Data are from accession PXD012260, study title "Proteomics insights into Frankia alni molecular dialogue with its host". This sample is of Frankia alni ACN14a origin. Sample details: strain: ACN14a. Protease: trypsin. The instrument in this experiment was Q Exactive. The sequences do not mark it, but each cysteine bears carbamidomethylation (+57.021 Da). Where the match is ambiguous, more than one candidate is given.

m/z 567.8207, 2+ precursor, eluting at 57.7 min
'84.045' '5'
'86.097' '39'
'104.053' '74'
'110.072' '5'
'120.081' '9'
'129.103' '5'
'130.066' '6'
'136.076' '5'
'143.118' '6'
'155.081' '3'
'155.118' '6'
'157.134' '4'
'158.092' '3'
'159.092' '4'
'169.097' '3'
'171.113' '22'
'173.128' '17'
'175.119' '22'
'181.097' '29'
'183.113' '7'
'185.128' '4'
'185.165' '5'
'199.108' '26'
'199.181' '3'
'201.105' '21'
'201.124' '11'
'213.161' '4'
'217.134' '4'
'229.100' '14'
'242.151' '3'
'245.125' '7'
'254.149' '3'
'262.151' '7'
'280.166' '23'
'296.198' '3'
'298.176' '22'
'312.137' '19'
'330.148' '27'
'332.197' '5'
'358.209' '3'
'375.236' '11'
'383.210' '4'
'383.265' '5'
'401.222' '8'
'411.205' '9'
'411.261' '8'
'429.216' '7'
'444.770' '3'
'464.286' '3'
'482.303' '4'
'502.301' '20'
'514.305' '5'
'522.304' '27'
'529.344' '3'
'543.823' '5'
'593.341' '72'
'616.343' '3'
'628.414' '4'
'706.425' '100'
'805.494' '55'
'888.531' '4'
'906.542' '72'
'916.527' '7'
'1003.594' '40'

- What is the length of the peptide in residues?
  Its length is 10 residues.

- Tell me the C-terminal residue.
  Arginine, R.

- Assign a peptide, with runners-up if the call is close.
  MPTVLAFLSR
Certainty: near certain

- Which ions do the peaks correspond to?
  y6+: 706.425
immonium M: 104.053
y8+: 906.542
y5+: 593.341
y7+: 805.494
y9+: 1003.594
immonium L/I: 86.097
internal PT-H2O: 181.097
b3+: 330.148
y4+: 522.304
internal PT: 199.108
internal PTV-H2O: 280.166
internal PT-CO: 171.113
internal PTV: 298.176
y1+: 175.119
a2+: 201.105
y9++: 502.301
b3-H2O+: 312.137
internal TV-CO: 173.128
b2+: 229.100
internal TV: 201.124
y3+: 375.236
b4-H2O+: 411.205
immonium F: 120.081
internal PTVL: 411.261
a4+: 401.222
y2+: 262.151
b4+: 429.216
internal TV-H2O: 183.113
y2-NH3+: 245.125
internal LAF: 332.197
internal VL-CO: 185.165
internal LA: 185.128
y8-H2O+: 888.531
internal LA-CO: 157.134
internal VL: 213.161
y1-NH3+: 158.092
y3-NH3+: 358.209
y8-H2O++: 444.770